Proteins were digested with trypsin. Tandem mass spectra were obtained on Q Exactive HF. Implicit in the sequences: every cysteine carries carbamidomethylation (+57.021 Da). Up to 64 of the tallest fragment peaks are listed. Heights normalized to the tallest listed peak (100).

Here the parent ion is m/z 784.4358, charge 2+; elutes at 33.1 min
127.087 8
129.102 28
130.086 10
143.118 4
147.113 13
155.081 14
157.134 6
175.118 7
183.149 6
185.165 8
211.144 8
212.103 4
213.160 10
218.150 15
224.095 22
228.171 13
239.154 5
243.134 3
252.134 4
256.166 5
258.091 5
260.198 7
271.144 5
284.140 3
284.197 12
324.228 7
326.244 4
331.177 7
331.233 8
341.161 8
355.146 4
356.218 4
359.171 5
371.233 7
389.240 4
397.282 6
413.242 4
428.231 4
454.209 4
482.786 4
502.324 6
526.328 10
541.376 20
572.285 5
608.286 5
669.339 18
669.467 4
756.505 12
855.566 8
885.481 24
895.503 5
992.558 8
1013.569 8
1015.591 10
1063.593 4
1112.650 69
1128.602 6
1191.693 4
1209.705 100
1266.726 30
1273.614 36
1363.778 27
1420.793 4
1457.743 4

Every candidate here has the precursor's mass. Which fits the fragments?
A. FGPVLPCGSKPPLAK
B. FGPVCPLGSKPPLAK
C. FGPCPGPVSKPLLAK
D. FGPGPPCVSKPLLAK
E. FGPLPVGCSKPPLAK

Candidate D: FGPGPPCVSKPLLAK.

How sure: 99%
Peak assignments:
* 147.113 = y1
* 218.150 = y2
* 331.233 = y3
* 541.376 = y5
* 669.467 = y6
* 756.505 = y7
* 855.566 = y8
* 1015.591 = y9
* 1112.650 = y10
* 1209.705 = y11
* 1266.726 = y12
* 1363.778 = y13
* 1420.793 = y14
* 359.171 = b4
* 129.102 = y1-H2O
* 130.086 = y1-NH3
* 1191.693 = y11-H2O
* 284.140 = b3-H2O
* 341.161 = b4-H2O
* 331.177 = a4
* 127.087 = int(GP-CO)
* 155.081 = int(GP)
* 183.149 = int(PL-CO)
* 211.144 = int(PL)
* 212.103 = int(GPG)
* 252.134 = int(PGP)
* 258.091 = int(PC)
* 324.228 = int(PLL)
* 355.146 = int(PPC)
* 454.209 = int(PPCV)
* 572.285 = int(PCVSK)
* 608.286 = int(PGPPCV)
* 669.339 = int(PPCVSK)